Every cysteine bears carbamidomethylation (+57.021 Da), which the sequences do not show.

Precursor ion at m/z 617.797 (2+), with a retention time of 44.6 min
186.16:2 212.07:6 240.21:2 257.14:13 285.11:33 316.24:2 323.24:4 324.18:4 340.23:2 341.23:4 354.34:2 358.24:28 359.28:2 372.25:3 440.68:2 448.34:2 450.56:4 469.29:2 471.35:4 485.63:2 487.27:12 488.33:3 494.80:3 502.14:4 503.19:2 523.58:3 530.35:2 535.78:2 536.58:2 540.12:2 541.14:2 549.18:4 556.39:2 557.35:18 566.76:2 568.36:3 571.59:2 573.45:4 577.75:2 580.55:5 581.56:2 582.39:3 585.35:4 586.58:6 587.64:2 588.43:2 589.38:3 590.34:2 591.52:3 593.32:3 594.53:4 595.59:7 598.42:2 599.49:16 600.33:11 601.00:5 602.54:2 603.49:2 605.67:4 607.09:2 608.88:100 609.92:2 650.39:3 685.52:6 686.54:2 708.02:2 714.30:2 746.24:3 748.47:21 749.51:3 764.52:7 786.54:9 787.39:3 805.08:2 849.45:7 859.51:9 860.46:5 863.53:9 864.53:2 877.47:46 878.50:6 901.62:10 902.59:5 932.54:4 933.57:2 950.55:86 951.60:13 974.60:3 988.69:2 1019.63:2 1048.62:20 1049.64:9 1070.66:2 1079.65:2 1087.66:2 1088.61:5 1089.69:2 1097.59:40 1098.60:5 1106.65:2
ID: HFSDYNLPNK
Match probability: 99%
Modifications: none; Monoisotopic mass: 1233.5778 Da; Intensity explained: 64%; Cleavages seen: 9 of 9; From protein: Lipoprotein (NWMN_0428, A0A0H3K722); Location: 56-65; Taxon: Staphylococcus aureus; Observed mass: 1233.579 Da; Order not fixed by the main ion series: none
Ions assigned: a2 (257.14), b2 (285.11), y3-H2O (340.23), y3-NH3 (341.23), y3 (358.24), y3 13C (359.28), b3 (372.25), b4-H2O (469.29), y4 (471.35), b4 (487.27), b4 13C (488.33), y5-NH3 (568.36), y5 (585.35), parent-H2O^2 (608.88), b5 (650.39), y6 (748.47), y6 13C (749.51), a7 (849.45), b7-H2O (859.51), y7 (863.53), y7 13C (864.53), b7 (877.47), b7 13C (878.50), y8-H2O (932.54), y8 (950.55), y8 13C (951.60), b8 (974.60), y9-H2O (1079.65), b9 (1088.61), b9 13C (1089.69), y9 (1097.59), y9 13C (1098.60)

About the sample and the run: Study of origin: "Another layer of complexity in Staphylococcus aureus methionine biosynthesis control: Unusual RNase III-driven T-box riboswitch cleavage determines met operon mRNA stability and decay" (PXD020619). Sample from Staphylococcus aureus subsp. aureus str. Newman. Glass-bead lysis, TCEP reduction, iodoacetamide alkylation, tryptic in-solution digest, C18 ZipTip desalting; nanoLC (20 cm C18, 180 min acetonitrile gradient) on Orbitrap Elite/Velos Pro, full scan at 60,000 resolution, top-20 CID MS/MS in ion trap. The peptides result from digestion with trypsin. The data were collected using CID fragmentation. MS2 resolution: low (0.5 m/z tolerance).